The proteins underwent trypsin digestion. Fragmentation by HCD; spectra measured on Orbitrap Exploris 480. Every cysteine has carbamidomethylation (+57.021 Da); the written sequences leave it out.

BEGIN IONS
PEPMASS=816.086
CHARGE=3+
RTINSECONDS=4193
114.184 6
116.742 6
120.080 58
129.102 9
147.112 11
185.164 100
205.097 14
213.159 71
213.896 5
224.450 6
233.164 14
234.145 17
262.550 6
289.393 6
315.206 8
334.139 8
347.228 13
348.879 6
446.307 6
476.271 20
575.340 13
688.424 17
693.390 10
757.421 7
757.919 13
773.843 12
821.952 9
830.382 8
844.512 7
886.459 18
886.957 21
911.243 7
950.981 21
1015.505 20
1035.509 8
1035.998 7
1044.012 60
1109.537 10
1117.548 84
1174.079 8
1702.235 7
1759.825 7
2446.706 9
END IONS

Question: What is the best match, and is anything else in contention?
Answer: VLFGEEEEQRQQEGVIVELSK
Probability: 99%

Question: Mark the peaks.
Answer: Imm-F 120.080 | y1-H2O 129.102 | y1 147.112 | a2 185.164 | internal FG 205.097 | b2 213.159 | y2 234.145 | internal FGE 334.139 | y3 347.228 | y4 476.271 | y5 575.340 | y6 688.424 | y12++ 693.390 | y13++ 757.421 | b14++ 830.382 | y8 844.512 | y15++ 886.459 | y15++ iso1 886.957 | y16++ 950.981 | y17++ 1015.505 | y18-NH3++ 1035.509 | y18++ 1044.012 | y19++ 1117.548

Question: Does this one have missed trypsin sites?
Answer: 1; cleavage was missed after R10.